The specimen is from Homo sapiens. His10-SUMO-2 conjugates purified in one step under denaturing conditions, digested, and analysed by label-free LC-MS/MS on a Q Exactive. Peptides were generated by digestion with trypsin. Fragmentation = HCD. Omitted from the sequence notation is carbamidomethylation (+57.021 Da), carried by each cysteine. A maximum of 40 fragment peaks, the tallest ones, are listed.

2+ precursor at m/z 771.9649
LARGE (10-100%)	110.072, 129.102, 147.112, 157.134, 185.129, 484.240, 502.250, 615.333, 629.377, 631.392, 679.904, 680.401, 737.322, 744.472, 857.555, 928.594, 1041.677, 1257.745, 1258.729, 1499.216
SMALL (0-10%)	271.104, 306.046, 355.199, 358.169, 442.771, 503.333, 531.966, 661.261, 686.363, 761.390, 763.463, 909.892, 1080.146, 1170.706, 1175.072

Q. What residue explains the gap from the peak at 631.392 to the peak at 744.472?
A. The gap is 113.080, which matches leucine or isoleucine (L/I), residue mass 113.084.

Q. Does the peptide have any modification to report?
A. The answer is no.

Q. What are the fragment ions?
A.
147.112 y1
503.333 y4
631.392 y5
744.472 y6
857.555 y7
928.594 y8
1041.677 y9
1170.706 y10
1257.745 y11
629.377 y11++
679.904 y12++
185.129 b2
502.250 b5
615.333 b6
686.363 b7
129.102 y1-H2O
355.199 b4-H2O
484.240 b5-H2O
157.134 a2
763.463 prec-NH3++
680.401 y12++ iso1

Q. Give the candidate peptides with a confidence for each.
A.
- ALTSEIALLQSRLK - very high, 99%

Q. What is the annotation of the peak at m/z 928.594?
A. That peak, m/z 928.594, is y8: the last 8 residues (ALLQSRLK), charge 1+.

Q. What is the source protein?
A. Dolichyl-diphosphooligosaccharide--protein glycosyltransferase subunit 1 (RPN1, P04843), residues 525 to 538.

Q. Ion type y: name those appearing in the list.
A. y1, y4, y5, y6, y7, y8, y9, y10, y11 and y12.